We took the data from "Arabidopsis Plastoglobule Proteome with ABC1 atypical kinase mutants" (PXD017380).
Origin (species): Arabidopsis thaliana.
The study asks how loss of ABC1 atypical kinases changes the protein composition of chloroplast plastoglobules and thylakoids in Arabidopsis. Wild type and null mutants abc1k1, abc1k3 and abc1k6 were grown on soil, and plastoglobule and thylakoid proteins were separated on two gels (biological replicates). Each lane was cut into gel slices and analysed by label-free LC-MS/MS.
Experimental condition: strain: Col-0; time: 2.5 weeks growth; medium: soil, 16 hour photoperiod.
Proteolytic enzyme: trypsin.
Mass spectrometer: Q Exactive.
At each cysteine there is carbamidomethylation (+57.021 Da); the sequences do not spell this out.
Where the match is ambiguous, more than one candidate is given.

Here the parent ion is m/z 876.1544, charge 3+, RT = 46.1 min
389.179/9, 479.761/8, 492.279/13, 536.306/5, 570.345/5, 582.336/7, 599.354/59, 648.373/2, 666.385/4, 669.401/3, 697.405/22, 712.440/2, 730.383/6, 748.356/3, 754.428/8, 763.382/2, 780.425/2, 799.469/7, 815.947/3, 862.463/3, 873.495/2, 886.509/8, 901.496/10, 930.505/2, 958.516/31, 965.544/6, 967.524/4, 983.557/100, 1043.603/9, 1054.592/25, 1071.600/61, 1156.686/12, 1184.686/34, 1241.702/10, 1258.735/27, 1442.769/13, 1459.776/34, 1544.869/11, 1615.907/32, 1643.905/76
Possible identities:
  RDLNVVGFGLIGW(+31.99)LAPSSIPAINGK, probability 90%
Formula: C120H192N32O34; Calculated mass: 2625.4279 Da; Share of listed intensity explained: 89%; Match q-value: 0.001; Neutral mass: 2625.441 Da
Peaks accounted for: b9²⁺ = 479.761, y10²⁺ = 492.279, b10²⁺ = 536.306, y6-NH3 = 582.336, y6 = 599.354, b6 = 697.405, y7 = 712.440, b13²⁺ = 730.383, b7 = 754.428, y8 = 799.469, b16-NH3²⁺ = 862.463, a8 = 873.495, y9 = 886.509, b8 = 901.496, b9 = 958.516, y19²⁺ = 965.544, y10 = 983.557, a10 = 1043.603, y11 = 1054.592, b10 = 1071.600, a11 = 1156.686, b11 = 1184.686, b12 = 1241.702, y14 = 1442.769, b13 = 1459.776, a15 = 1615.907, b15 = 1643.905